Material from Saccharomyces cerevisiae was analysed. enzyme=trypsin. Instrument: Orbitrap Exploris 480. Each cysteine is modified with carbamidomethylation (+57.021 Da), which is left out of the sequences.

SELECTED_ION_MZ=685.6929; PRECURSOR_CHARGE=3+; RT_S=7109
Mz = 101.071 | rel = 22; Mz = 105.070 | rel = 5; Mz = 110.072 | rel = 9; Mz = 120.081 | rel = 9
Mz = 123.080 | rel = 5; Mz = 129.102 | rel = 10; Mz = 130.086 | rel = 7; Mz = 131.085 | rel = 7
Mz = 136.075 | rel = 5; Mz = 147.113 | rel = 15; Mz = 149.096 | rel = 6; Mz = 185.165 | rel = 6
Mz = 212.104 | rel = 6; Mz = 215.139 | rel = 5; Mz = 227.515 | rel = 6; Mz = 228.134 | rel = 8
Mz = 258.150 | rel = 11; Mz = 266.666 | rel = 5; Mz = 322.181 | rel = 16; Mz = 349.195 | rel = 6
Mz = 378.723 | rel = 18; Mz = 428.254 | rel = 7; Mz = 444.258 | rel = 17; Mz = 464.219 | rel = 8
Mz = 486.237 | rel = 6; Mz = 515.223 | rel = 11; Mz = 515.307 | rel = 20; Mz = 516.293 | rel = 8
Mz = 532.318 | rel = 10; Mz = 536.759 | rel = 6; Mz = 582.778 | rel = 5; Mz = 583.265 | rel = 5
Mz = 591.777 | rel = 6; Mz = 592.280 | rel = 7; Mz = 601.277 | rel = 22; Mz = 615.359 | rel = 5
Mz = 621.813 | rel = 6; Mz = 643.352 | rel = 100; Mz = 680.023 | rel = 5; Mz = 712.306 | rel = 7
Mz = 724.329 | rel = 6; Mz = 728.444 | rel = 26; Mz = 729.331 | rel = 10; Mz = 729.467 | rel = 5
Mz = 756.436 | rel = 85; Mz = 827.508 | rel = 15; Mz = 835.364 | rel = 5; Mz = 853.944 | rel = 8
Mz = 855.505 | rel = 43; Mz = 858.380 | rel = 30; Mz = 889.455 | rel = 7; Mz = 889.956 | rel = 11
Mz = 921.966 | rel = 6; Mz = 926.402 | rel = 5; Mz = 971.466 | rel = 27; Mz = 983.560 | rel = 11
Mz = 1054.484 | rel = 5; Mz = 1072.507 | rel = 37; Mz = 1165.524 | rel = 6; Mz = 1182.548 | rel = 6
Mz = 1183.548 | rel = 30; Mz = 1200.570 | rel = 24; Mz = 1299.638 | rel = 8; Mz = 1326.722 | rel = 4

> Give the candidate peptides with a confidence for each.
RSTVAQLVQTLEQHDAMK
Confidence in the match: secure, 99%

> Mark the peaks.
101.071: imm(Q)
110.072: imm(H)
129.102: y1-H2O+
130.086: y1-NH3+
147.113: y1+
215.139: internal TL
228.134: internal VQ
258.150: b5++
322.181: b6++
349.195: y3+
378.723: b7++
428.254: b8++
444.258: b4+
464.219: y4+
486.237: y8++
536.759: y9++
583.265: y5-H2O+
591.777: y10-H2O++
592.280: y10-NH3++
601.277: y5+
615.359: a6+
643.352: b6+
680.023: p-NH3+++
712.306: y6-NH3+
728.444: a7+
729.331: y6+
756.436: b7+
827.508: a8+
853.944: b15++
855.505: b8+
858.380: y7+
889.455: b16++
889.956: b16++ isotope
971.466: y8+
983.560: b9+
1054.484: y9-H2O+
1072.507: y9+
1182.548: y10-H2O+
1183.548: y10-NH3+
1200.570: y10+
1299.638: y11+
1326.722: b12+

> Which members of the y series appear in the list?
y1, y3, y4, y5, y6, y7, y8, y9, y10 and y11.

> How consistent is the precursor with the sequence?
The mass error is -0.5 ppm, as the calculated m/z is 685.6932.

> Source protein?
ATP synthase subunit alpha, mitochondrial (ATP1, P07251), residues 247 to 264.

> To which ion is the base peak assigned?
The peak at m/z 643.352 is assigned to b6+, which represents the first 6 residues (RSTVAQ), charge 1+.